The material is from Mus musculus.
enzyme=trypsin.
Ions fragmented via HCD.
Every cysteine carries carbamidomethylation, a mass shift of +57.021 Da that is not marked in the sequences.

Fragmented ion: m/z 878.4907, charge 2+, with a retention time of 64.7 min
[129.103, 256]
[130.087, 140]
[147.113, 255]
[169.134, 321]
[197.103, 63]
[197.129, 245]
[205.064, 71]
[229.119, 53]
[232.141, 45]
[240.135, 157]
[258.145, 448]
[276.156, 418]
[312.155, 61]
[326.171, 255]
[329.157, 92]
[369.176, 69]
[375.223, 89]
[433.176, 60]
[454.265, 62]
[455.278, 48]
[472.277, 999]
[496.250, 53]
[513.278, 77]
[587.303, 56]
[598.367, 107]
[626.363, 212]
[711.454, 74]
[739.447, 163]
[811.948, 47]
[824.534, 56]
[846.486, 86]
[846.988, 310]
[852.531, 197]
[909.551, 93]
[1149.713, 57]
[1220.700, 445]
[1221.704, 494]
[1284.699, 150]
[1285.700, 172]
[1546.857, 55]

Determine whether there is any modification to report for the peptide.
Reportable modification: yes; oxidation on M10.

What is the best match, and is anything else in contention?
GRDLAILLGM[Oxidation]LDPVEK
How sure: 0.99

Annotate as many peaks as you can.
y4+ (472.28), b12-CH4SO+ isotope (1221.70), y2-H2O+ (258.15), b12-CH4SO+ (1220.70), y2+ (276.16), int PV-CO (169.13), y1-H2O+ (129.10), int LDP (326.17), y1+ (147.11), int PV (197.13), b6+ (626.36), b8+ (852.53), b12+ isotope (1285.70), b7+ (739.45), b12+ (1284.70), y1-NH3+ (130.09), a6+ (598.37), b9+ (909.55), b3+ (329.16), y3+ (375.22), parent-CH4SO++ (846.49), b5+ (513.28), a7+ (711.45), int GM[Oxidation] (205.06), b2-NH3+ (197.10), y4-H2O+ (454.27), int DPV (312.16), int GM[Oxidation]LD (433.18), a8+ (824.53), y5+ (587.30), b5-NH3+ (496.25), int DL (229.12), b9++ (455.28)

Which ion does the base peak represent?
The ion observed at m/z 472.277 is y4+. It represents the last 4 residues (PVEK), charge 1+.

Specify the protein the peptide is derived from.
Peroxiredoxin-6 (Prdx6, O08709), residues 107 to 122.

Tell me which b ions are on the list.
b3, b5, b6, b7, b8, b9 and b12.

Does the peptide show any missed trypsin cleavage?
n = 1; after R2.